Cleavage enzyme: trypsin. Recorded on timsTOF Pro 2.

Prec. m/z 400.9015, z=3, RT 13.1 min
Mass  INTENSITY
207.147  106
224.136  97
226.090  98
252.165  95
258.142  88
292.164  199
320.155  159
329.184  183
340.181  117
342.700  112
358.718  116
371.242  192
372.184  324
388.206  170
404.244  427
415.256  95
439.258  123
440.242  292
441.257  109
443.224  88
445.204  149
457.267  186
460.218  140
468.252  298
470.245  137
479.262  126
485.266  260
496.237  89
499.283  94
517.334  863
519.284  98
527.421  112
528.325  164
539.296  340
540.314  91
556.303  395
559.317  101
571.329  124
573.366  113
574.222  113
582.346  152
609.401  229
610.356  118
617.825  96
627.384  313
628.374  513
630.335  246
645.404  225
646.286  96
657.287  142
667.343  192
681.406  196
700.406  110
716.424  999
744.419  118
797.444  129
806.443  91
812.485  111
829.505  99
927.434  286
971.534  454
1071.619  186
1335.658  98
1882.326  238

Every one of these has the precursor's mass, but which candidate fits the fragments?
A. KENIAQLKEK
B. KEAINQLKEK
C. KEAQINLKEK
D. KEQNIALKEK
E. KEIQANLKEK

Option A. Series b and y, matched ions: 11 for A, 7 for B, 5 for C, 4 for D and 5 for E.

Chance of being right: 0.99
What each peak is: b2 (258.142) | y6²⁺ (358.718) | b3 (372.184) | y3 (404.244) | y7²⁺ (415.256) | b4 (485.266) | internal QLKE (499.283) | y4 (517.334) | b9-NH3²⁺ (519.284) | b5 (556.303) | y6 (716.424) | b7 (797.444) | y7-NH3 (812.485) | y7 (829.505)